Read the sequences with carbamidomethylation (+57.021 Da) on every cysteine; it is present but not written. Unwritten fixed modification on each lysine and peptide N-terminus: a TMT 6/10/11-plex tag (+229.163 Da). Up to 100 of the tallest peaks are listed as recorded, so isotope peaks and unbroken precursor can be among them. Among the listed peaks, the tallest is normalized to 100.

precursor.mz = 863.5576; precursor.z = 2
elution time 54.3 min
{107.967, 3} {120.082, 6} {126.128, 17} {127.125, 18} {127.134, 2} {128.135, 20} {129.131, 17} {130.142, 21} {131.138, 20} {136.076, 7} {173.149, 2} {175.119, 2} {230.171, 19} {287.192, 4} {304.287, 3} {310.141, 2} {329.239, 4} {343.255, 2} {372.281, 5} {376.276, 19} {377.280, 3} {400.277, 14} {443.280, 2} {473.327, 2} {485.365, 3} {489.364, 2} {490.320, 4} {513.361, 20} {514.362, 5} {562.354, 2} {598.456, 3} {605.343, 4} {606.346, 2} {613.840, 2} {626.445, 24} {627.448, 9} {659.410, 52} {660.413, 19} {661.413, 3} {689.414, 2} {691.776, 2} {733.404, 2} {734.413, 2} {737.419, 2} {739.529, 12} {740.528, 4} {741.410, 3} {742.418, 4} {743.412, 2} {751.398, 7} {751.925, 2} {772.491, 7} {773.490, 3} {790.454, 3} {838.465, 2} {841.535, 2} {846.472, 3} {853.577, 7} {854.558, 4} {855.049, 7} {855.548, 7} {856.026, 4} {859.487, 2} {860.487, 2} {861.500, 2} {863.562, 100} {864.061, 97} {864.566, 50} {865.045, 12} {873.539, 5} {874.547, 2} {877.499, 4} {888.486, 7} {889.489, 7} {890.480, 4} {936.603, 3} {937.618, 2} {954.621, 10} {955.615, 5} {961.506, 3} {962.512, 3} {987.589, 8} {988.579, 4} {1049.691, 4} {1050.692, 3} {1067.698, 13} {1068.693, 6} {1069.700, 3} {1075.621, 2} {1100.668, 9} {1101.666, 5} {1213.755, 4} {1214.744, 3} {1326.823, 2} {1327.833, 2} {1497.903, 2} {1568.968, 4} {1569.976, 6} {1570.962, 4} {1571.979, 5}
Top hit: GLLIINTLPWK [99%]
Mods: only the fixed ones | Bonds covered: 10 of 10 | Protein match: Alpha-mannosidase 2C1 (Man2c1, F1LPQ3)
Fragment matches: 126.128 = reporter ion; 127.125 = reporter ion; 127.134 = reporter ion; 128.135 = reporter ion; 129.131 = reporter ion; 130.142 = reporter ion; 131.138 = reporter ion; 230.171 = tag ion; 287.192 = b1; 372.281 = a2; 376.276 = y1; 377.280 = y1 13C; 400.277 = b2; 485.365 = a3; 513.361 = b3; 514.362 = b3 13C; 562.354 = y2; 626.445 = b4; 627.448 = b4 13C; 659.410 = y3; 660.413 = y3 13C; 661.413 = y3 13C2; 739.529 = b5; 740.528 = b5 13C; 772.491 = y4; 773.490 = y4 13C; 853.577 = b6; 854.558 = precursor-H2O^2+; 855.049 = precursor-NH3^2+; 855.548 = precursor-NH3^2+ 13C; 863.562 = precursor^2+; 864.061 = precursor^2+ 13C; 864.566 = precursor^2+ 13C2; 873.539 = y5; 874.547 = y5 13C; 936.603 = b7-H2O; 954.621 = b7; 987.589 = y6; 1049.691 = b8-H2O; 1050.692 = b8-H2O 13C; 1067.698 = b8; 1068.693 = b8 13C; 1069.700 = b8 13C2; 1100.668 = y7; 1101.666 = y7 13C; 1213.755 = y8; 1326.823 = y9; 1327.833 = y9 13C

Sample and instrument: Sampled organism(s): Rattus norvegicus. Conditions of this sample: material: adenohypophysis; multiplexed conditions: negative control and GnRH (gonadorelin) treated. The protein sample was treated with trypsin for digestion. Run on Q Exactive HF, fragmented with HCD.